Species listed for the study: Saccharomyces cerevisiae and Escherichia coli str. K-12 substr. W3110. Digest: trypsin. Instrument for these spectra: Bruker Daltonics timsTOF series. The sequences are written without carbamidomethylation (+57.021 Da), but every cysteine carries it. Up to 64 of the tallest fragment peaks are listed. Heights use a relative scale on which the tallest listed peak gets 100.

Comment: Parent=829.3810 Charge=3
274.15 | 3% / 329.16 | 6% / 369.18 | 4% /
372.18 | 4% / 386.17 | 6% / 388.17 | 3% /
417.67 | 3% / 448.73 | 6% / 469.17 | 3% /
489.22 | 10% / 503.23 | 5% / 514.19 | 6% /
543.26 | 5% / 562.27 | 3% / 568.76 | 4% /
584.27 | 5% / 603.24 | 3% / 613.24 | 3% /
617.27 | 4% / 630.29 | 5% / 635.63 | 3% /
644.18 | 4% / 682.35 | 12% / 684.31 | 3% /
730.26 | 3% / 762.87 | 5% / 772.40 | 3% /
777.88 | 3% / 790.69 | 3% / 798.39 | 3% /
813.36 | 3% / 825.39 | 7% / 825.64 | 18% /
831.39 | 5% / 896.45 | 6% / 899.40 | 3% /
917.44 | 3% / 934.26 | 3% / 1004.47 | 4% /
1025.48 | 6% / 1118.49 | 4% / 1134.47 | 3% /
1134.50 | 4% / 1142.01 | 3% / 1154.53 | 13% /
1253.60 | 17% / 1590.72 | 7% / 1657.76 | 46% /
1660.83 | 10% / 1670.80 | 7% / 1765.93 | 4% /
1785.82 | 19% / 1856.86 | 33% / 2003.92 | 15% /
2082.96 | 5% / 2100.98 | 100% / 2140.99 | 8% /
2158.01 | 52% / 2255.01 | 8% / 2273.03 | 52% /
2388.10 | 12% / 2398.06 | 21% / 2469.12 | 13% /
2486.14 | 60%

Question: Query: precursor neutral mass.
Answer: First m/z − 1.00728, then × 3: 2485.121 Da.

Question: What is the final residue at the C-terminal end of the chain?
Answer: Arginine, R.

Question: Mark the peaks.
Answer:
| m/z | ion |
|---|---|
| 682.35 | y5 |
| 896.45 | y7 |
| 448.73 | y7^2 |
| 1025.48 | y8 |
| 1154.53 | y9 |
| 1253.60 | y10 |
| 1670.80 | y14 |
| 1785.82 | y15 |
| 1856.86 | y16 |
| 2003.92 | y17 |
| 2100.98 | y18 |
| 2158.01 | y19 |
| 2273.03 | y20 |
| 386.17 | b4 |
| 630.29 | b6 |
| 1134.50 | b11 |
| 1590.72 | b15 |
| 568.76 | y9-18^2 |
| 2082.96 | y18-18 |
| 2140.99 | y19-17 |
| 2255.01 | y20-18 |
| 684.31 | b7-17 |
| 2486.14 | parent |

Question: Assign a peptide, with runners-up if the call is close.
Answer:
  VNDGPFADFNGVVEEVDYEKSR	0.99

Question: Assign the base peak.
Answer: Peak at m/z 2100.98, assigned y18: the last 18 residues (PFADFNGVVEEVDYEKSR), charge 1+.

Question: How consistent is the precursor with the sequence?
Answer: Computed m/z 829.3872, giving -7.5 ppm error.